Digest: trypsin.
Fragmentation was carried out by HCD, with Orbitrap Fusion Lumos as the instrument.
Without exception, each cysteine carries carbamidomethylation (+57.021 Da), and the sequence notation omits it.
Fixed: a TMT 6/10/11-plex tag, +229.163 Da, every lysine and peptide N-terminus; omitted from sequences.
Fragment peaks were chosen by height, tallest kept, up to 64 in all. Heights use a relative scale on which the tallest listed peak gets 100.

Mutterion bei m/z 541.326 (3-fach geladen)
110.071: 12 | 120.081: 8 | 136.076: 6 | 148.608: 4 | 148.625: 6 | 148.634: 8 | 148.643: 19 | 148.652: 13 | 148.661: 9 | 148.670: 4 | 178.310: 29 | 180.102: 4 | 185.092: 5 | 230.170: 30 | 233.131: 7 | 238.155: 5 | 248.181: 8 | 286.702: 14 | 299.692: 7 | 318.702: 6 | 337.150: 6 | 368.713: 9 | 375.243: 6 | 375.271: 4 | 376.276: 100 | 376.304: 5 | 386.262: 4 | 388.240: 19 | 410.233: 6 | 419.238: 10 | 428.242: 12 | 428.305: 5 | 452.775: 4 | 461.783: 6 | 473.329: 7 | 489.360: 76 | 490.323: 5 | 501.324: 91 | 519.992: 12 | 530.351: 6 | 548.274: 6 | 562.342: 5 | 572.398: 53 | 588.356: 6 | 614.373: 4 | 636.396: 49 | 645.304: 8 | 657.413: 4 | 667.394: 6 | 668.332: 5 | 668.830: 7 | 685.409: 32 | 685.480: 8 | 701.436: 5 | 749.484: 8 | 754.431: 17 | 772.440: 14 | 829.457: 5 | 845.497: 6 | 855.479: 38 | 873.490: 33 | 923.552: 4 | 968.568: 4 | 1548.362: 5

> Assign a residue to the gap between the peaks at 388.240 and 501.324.
The gap equals 113.084 and corresponds to leucine or isoleucine (L/I), which has a residue mass of 113.084.

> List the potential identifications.
SALPSSTIM(ox)IK (prob. 99%)

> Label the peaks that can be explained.
- 185.092: int PS
- 230.170: intact tag
- 286.702: y3-CH4SO 2+
- 318.702: y3 2+
- 375.243: y4 2+
- 376.276: y1
- 388.240: b2
- 473.329: a3
- 489.360: y2
- 501.324: b3
- 519.992: p-CH4SO 3+
- 572.398: y3-CH4SO
- 636.396: y3
- 657.413: a5
- 667.394: b5-H2O
- 685.409: b5
- 685.480: y4-CH4SO
- 749.484: y4
- 754.431: b6-H2O
- 772.440: b6
- 845.497: a7
- 855.479: b7-H2O
- 873.490: b7
- 968.568: b8-H2O

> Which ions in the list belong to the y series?
y1, y2, y3 and y4.

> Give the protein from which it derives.
ATP-dependent Clp protease proteolytic subunit-related protein 4, chloroplastic (CLPR4, Q8LB10), residues 207 to 217.

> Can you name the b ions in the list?
b2, b3, b5, b6 and b7.

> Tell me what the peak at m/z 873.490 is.
At m/z 873.490: b7, corresponding to the first 7 residues (SALPSST), charge 1+.